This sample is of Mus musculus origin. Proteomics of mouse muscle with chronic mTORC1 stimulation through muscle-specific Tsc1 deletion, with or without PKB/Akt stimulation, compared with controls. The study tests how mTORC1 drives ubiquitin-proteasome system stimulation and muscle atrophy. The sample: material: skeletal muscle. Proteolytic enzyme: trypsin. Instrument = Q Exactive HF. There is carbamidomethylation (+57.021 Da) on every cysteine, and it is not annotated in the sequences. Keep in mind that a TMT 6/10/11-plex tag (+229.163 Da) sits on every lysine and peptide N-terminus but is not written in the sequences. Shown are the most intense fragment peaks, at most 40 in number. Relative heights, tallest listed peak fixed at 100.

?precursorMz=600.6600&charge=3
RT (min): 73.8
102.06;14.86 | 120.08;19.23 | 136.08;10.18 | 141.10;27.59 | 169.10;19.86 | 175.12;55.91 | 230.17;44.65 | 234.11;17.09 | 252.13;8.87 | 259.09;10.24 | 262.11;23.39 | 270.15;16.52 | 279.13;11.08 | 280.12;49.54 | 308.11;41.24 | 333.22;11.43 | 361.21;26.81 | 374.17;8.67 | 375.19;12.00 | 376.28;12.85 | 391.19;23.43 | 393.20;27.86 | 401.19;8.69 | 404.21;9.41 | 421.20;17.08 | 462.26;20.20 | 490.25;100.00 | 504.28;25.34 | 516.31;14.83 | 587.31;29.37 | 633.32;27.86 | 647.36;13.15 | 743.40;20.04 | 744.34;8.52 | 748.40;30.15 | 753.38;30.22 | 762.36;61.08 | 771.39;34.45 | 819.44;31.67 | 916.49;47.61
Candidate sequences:
  MEPPSIPATMVLER [0.99]
PTMs: only the fixed ones; Elemental formula: C76[13C]4H135N18[15N]O23S2; Monoisotopic mass: 1798.9524 Da; Precursor error: +3.2 ppm
Ions assigned: 175.12 (y1 +R) | 516.31 (y4 +VLE) | 647.36 (y5 +M) | 748.40 (y6 +T) | 819.44 (y7 +A) | 916.49 (y8 +P) | 361.21 (b1 +M) | 490.25 (b2 +E) | 587.31 (b3 +P) | 771.39 (b5 +PS) | 753.38 (b5-H2O) | 333.22 (a1) | 462.26 (a2) | 743.40 (a5) | 141.10 (internal PA-CO) | 169.10 (internal PA) | 252.13 (internal PAT-H2O) | 270.15 (internal PAT) | 401.19 (internal PATM) | 102.06 (immonium E) | 230.17 (cleaved tag)